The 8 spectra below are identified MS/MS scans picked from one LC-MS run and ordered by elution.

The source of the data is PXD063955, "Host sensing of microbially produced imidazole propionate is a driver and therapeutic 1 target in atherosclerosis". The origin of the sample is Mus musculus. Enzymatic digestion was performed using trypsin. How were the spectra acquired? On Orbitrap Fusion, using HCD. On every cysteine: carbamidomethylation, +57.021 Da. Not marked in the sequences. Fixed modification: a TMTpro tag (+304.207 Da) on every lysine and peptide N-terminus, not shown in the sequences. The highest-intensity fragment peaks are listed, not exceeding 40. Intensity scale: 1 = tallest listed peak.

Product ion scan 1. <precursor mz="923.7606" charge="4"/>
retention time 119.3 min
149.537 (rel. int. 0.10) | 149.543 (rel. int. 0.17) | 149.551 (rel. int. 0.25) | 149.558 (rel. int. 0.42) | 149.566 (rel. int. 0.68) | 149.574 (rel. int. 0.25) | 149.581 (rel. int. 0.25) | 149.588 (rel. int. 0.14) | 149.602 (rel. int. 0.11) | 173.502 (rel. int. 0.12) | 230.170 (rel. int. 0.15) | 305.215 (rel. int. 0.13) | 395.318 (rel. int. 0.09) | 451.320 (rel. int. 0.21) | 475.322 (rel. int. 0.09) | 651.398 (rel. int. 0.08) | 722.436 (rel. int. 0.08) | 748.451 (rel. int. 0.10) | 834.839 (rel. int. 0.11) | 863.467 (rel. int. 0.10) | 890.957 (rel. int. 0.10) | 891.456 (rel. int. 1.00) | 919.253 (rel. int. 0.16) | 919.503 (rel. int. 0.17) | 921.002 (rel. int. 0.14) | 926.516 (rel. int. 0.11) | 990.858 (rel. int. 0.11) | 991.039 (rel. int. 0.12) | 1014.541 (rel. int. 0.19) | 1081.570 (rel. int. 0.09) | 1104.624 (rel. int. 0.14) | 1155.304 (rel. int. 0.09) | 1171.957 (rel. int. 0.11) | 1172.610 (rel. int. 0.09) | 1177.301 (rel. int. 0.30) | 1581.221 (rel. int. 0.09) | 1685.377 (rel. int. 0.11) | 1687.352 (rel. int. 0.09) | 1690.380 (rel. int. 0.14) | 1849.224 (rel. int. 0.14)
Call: AVSVSIQDKEGEEGAGNKEEAAEK
Reliability: 90%
Matched peaks: 305.215 -> intact tag; 451.320 -> y1; 475.322 -> b2; 651.398 -> y3; 722.436 -> y4; 748.451 -> b5; 863.467 -> y16^3; 919.253 -> precursor-18^4; 919.503 -> precursor-17^4; 921.002 -> y12^2; 926.516 -> b12^2; 990.858 -> b20^3; 991.039 -> b13^2; 1014.541 -> b21^3; 1104.624 -> b8

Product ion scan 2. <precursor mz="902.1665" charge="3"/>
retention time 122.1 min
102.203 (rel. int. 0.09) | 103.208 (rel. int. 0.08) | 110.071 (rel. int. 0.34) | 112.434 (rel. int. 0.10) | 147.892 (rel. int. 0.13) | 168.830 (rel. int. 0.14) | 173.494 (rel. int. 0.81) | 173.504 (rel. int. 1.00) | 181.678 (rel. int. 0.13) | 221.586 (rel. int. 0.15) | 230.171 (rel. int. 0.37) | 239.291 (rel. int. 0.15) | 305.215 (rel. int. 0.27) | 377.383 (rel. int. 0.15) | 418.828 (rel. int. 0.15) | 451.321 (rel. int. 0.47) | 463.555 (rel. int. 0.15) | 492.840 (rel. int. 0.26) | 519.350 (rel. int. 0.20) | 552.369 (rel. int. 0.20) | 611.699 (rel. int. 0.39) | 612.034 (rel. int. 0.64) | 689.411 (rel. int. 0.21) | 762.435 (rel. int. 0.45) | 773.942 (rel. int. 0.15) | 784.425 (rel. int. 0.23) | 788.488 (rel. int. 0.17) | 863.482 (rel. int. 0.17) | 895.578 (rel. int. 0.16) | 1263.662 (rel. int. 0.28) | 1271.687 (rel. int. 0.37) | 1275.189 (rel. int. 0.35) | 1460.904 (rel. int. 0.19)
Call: TIQDTLEEQNEDKTK
Reliability: 90%
Matched peaks: 305.215 -> intact tag; 451.321 -> y1; 492.840 -> y3^2; 519.350 -> b2; 552.369 -> y2; 762.435 -> b4; 863.482 -> b5

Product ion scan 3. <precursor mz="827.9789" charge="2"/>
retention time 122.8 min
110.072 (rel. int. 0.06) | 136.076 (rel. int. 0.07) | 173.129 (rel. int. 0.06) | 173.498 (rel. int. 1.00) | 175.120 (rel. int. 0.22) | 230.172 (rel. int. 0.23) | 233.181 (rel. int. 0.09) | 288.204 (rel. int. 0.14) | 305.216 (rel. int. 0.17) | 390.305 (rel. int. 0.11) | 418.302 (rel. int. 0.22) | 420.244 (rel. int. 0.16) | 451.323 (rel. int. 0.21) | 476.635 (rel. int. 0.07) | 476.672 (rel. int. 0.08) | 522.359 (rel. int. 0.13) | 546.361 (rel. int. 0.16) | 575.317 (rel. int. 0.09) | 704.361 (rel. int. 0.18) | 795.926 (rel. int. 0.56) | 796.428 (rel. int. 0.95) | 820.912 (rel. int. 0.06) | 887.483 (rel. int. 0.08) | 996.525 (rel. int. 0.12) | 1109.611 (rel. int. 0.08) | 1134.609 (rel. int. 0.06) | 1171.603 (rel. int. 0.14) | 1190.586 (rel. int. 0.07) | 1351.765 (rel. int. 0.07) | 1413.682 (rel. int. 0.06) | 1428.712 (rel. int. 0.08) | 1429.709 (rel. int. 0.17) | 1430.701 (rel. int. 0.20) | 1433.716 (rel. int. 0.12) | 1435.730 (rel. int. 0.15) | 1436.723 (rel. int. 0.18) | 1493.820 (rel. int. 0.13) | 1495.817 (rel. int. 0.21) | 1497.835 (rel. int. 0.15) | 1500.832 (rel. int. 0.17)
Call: LQLSEEEAK
Reliability: 90%
Matched peaks: 305.216 -> intact tag; 390.305 -> a1; 418.302 -> b1; 451.323 -> y1; 522.359 -> y2; 546.361 -> b2; 996.525 -> y6; 1109.611 -> y7

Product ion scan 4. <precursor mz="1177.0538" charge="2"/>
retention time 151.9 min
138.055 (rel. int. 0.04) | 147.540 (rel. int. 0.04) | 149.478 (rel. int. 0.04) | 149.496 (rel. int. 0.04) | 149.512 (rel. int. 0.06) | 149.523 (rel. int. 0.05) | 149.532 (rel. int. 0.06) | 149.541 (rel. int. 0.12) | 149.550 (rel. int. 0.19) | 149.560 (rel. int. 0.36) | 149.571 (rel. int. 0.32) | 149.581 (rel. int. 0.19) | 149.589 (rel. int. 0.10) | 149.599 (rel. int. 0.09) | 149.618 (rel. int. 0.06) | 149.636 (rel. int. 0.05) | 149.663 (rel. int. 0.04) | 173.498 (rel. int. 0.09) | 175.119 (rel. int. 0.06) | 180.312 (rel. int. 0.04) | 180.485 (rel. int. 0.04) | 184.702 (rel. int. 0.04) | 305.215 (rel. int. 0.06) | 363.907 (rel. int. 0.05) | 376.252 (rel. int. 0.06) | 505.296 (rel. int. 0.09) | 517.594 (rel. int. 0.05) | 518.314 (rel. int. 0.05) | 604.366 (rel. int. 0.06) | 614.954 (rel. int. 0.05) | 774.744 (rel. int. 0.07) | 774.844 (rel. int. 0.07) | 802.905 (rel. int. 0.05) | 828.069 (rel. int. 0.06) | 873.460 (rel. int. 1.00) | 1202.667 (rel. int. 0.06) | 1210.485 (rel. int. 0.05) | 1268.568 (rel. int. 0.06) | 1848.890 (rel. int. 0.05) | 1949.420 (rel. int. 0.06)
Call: AEVCADCSAPDPGWASISR
Reliability: 90%
Matched peaks: 175.119 -> y1; 305.215 -> intact tag; 376.252 -> b1; 505.296 -> b2; 604.366 -> b3; 873.460 -> y8; 1268.568 -> b9

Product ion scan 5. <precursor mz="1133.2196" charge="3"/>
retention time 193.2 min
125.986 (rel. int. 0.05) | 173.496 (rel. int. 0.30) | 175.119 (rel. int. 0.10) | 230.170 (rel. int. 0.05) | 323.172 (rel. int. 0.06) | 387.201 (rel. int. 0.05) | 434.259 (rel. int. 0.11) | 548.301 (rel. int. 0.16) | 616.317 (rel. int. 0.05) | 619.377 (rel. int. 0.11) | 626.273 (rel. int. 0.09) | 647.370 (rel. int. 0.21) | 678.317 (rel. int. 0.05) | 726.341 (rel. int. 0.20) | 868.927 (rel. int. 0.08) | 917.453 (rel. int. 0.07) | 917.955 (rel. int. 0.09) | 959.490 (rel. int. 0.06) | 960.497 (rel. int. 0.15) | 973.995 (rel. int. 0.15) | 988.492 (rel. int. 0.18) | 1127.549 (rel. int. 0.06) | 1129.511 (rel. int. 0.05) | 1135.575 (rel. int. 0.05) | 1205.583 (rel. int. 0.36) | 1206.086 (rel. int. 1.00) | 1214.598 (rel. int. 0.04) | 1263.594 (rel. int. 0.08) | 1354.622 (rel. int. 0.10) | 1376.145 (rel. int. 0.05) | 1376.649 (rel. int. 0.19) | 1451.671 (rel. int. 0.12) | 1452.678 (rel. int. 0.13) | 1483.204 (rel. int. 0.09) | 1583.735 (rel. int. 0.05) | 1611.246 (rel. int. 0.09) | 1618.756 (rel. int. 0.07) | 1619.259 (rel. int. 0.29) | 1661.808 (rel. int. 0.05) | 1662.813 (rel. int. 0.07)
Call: ENVPEDSRPSTGYPLPPQIFNECQYR
Reliability: 90%
Matched peaks: 175.119 -> y1; 323.172 -> int. PPQ; 434.259 -> b1; 548.301 -> b2; 616.317 -> b8^2; 619.377 -> a3; 626.273 -> y4; 647.370 -> b3; 726.341 -> y11^2; 868.927 -> b13^2; 917.453 -> b14^2; 917.955 -> b14^2 isotope; 960.497 -> a6; 973.995 -> b15^2; 988.492 -> b6; 1127.549 -> precursor-17^3; 1129.511 -> y8; 1205.583 -> y20^2; 1206.086 -> y20^2 isotope; 1214.598 -> b8-17; 1354.622 -> y10; 1376.145 -> y23^2; 1451.671 -> y11; 1452.678 -> y11 isotope; 1661.808 -> y13; 1662.813 -> y13 isotope

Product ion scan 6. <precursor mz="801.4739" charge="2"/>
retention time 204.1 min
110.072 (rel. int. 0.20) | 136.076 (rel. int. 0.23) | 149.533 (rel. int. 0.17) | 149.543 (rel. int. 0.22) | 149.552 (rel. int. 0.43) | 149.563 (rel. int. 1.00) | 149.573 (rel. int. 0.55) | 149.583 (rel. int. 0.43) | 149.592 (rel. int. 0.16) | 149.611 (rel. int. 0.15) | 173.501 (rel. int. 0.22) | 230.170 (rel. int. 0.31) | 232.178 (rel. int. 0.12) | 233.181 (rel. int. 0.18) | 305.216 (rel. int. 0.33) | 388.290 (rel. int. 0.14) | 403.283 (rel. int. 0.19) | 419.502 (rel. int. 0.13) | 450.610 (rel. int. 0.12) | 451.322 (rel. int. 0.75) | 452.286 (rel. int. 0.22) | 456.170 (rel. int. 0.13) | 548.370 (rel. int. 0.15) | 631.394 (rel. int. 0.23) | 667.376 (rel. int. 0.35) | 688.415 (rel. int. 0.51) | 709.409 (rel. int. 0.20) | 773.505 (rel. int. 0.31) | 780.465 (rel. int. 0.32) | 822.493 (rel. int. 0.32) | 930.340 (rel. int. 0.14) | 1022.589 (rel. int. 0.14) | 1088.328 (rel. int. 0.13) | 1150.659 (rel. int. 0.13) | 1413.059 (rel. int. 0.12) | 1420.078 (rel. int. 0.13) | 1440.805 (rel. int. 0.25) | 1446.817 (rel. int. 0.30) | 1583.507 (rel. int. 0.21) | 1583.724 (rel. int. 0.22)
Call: FSQLLEEK
Reliability: 98%
Matched peaks: 305.216 -> intact tag; 451.322 -> y1; 452.286 -> b1; 667.376 -> b3; 709.409 -> y3; 780.465 -> b4; 822.493 -> y4; 1022.589 -> b6

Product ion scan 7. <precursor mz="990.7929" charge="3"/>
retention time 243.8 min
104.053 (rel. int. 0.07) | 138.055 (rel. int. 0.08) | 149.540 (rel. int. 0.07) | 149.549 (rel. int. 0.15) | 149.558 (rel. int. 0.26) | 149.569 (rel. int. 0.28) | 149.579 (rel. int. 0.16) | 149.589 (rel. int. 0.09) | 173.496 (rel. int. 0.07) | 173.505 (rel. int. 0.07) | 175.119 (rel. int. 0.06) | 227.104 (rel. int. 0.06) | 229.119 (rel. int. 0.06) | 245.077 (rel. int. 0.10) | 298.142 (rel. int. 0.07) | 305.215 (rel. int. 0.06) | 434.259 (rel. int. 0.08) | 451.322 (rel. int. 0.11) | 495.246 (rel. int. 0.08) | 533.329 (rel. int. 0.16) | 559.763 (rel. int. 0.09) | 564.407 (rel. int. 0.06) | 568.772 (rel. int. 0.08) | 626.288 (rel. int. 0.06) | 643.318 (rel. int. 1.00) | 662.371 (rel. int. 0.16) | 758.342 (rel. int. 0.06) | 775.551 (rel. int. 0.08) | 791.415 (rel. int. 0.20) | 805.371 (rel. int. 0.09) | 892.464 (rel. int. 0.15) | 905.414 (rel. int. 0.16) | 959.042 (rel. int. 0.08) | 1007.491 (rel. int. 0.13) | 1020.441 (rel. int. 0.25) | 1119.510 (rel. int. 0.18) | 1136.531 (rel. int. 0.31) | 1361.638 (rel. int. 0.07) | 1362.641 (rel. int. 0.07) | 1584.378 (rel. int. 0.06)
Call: EVEETDEMDQVELVDFDPNQER
Reliability: 99%
Matched peaks: 104.053 -> Imm-M; 175.119 -> y1; 229.119 -> int. VE; 245.077 -> int. DE; 305.215 -> intact tag; 434.259 -> b1; 533.329 -> b2; 626.288 -> y5-17; 643.318 -> y5; 662.371 -> b3; 758.342 -> y6; 791.415 -> b4; 892.464 -> b5; 905.414 -> y7; 1007.491 -> b6; 1020.441 -> y8; 1119.510 -> y9; 1136.531 -> b7; 1361.638 -> y11; 1362.641 -> y11 isotope

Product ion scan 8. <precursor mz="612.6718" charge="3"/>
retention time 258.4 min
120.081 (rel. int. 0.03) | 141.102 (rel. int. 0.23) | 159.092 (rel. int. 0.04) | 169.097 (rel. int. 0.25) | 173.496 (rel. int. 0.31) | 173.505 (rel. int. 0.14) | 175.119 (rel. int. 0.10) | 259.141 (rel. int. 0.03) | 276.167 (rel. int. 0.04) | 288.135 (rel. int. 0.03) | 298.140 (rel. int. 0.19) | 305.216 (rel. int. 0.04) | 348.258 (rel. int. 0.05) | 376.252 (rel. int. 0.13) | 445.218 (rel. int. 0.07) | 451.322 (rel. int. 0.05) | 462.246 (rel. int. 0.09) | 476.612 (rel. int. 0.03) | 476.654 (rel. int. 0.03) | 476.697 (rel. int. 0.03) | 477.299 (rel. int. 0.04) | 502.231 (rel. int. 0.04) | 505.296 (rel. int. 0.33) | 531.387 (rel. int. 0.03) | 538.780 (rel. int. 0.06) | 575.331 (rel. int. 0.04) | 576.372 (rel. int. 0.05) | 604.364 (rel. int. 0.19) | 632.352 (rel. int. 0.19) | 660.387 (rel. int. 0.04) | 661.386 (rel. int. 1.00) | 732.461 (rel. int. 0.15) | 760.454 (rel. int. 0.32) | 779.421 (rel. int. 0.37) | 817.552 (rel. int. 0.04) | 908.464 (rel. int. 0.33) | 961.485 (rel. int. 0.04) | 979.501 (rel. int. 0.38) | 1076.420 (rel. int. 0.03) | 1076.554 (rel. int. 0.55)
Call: AEVGVPAEFGIWTR
Reliability: 99%
Matched peaks: 120.081 -> Imm-F; 141.102 -> int. PA-28; 159.092 -> Imm-W; 169.097 -> int. PA; 175.119 -> y1; 259.141 -> y2-17; 276.167 -> y2; 288.135 -> int. WT; 298.140 -> int. PAE; 305.216 -> intact tag; 348.258 -> a1; 376.252 -> b1; 445.218 -> y3-17; 462.246 -> y3; 477.299 -> a2; 502.231 -> int. PAEFG; 505.296 -> b2; 538.780 -> y9^2; 575.331 -> y4; 576.372 -> a3; 604.364 -> b3; 632.352 -> y5; 661.386 -> b4; 732.461 -> a5; 760.454 -> b5; 779.421 -> y6; 908.464 -> y7; 961.485 -> y8-18; 979.501 -> y8; 1076.554 -> y9